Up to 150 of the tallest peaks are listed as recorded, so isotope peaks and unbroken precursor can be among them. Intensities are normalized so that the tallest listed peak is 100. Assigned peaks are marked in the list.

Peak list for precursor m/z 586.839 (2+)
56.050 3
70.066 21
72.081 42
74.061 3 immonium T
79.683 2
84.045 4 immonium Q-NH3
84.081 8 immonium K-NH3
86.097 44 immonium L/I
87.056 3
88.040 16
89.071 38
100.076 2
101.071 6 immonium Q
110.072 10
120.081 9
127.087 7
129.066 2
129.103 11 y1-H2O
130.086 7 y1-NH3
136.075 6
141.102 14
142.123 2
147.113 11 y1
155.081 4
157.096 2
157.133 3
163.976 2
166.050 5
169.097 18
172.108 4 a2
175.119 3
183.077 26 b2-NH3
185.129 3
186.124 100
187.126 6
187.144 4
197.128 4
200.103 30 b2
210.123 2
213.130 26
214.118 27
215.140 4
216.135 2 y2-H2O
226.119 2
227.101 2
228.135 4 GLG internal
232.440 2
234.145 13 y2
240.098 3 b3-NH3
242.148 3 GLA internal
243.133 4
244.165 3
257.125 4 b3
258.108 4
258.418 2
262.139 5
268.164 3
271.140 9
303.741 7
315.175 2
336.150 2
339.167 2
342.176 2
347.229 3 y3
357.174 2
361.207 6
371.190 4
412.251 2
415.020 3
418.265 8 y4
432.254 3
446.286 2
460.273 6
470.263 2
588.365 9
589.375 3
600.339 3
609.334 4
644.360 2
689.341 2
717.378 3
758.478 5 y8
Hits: {"AQGGTGLGLAISK": 0.90}
Monoisotopic mass: 1171.6561 Da | Bond coverage: 7 of 12 | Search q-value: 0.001 | From protein: histidine kinase (FTRO_0080280, A0A3F3H4P3) | Residues: 570-582 | Measured neutral mass: 1171.663 Da | Order not fixed by the main ion series: A1-Q2, G4-T5, G6-L9
Looks chimeric with: NVGAIEQVVDK/2 at m/z 586.32, with 214.118 b2, 262.139 y2, 271.140 b3, 342.176 b4, 361.207 y3, 460.273 y4, 717.378 y6

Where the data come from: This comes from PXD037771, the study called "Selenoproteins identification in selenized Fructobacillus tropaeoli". The sample under study is from Fructobacillus tropaeoli. Recorded for this sample: strain: CRL 2034; material: cell-free extract; medium: MRSf; time: 24 h growth; extract: size-exclusion chromatography selenium peak fraction, trypsin digest. Enzyme: trypsin. Fragment spectra were generated by HCD and measured on Q Exactive HF.